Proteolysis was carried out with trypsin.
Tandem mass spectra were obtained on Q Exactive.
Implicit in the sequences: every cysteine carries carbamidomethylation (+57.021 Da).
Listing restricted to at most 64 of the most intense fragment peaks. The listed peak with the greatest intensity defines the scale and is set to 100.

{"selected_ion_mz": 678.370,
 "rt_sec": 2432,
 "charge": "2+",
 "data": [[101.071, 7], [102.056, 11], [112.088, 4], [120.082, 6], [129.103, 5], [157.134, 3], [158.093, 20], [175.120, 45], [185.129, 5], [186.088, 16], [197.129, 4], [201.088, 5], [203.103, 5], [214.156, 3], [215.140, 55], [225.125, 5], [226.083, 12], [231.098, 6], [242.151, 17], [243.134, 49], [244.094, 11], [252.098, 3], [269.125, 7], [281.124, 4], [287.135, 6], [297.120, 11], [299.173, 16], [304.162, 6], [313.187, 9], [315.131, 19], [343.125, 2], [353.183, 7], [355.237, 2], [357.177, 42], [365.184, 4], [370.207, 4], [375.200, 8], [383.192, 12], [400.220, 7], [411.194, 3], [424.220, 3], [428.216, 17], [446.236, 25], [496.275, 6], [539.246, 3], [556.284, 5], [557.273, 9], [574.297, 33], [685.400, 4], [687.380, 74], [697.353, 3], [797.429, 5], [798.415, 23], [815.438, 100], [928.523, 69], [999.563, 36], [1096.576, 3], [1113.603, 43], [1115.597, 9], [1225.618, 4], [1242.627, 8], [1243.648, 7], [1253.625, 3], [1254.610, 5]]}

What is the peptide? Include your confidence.
IENALQLQAAER (prob. 99%)

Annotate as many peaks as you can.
{"101.07": "imm. Q", "102.06": "imm. E", "112.09": "imm. R-NH3", "157.13": "int AL-CO", "158.09": "y1-NH3", "175.12": "y1", "185.13": "int AL", "186.09": "int NA", "201.09": "int AE", "214.16": "int LQ-CO", "215.14": "a2", "225.13": "b2-H2O", "226.08": "int EN-H2O", "242.15": "int LQ", "243.13": "b2", "244.09": "int EN", "287.14": "y2-NH3", "297.12": "int ENA-H2O", "299.17": "int NAL", "304.16": "y2", "313.19": "int ALQ", "315.13": "int ENA", "355.24": "int LQL", "357.18": "b3", "370.21": "int QLQ", "375.20": "y3", "400.22": "a4", "428.22": "b4", "446.24": "y4", "556.28": "y5-H2O", "557.27": "y5-NH3", "574.30": "y5", "687.38": "y6", "797.43": "y7-H2O", "798.42": "y7-NH3", "815.44": "y7", "928.52": "y8", "999.56": "y9", "1096.58": "y10-NH3", "1113.60": "y10", "1225.62": "y11-NH3"}

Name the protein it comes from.
Ion-translocating oxidoreductase complex subunit E (rnfE, A0A0B7GRE1, Treponema phagedenis), residues 204 to 215.

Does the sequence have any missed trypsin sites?
No missed cleavages.